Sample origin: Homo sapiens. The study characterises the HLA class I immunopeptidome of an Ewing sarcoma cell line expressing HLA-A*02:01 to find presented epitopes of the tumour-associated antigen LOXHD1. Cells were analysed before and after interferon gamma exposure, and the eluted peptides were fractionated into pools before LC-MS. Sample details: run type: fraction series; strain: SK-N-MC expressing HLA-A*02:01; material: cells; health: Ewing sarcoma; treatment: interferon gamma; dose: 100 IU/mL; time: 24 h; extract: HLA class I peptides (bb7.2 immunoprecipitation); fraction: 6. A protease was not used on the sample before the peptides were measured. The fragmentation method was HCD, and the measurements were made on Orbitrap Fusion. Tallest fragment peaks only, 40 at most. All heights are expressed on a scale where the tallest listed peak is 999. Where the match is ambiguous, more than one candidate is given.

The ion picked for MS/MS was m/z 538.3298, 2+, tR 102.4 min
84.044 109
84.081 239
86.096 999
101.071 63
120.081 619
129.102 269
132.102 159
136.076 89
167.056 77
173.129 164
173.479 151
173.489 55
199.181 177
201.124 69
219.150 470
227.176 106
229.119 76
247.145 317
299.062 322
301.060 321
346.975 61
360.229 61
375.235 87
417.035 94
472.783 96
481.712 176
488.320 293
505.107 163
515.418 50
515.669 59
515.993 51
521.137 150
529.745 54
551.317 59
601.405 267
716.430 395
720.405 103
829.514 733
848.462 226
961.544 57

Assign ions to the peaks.
* 132.102 = y1 +L
* 375.235 = y3 +SR
* 488.320 = y4 +I
* 601.405 = y5 +I
* 716.430 = y6 +D
* 829.514 = y7 +L
* 247.145 = b2 +FV
* 360.229 = b3 +L
* 472.783 = b8++
* 219.150 = a2
* 173.129 = internal IS-CO
* 199.181 = internal II-CO
* 201.124 = internal IS
* 227.176 = internal II
* 229.119 = internal LD
* 86.096 = imm. L/I
* 120.081 = imm. F

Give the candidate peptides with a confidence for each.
{"FVLDIISRL": "very high, 99%"}

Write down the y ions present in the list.
y1, y3, y4, y5, y6 and y7.

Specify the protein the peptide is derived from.
Syndetin (VPS50, Q96JG6), residues 414 to 422.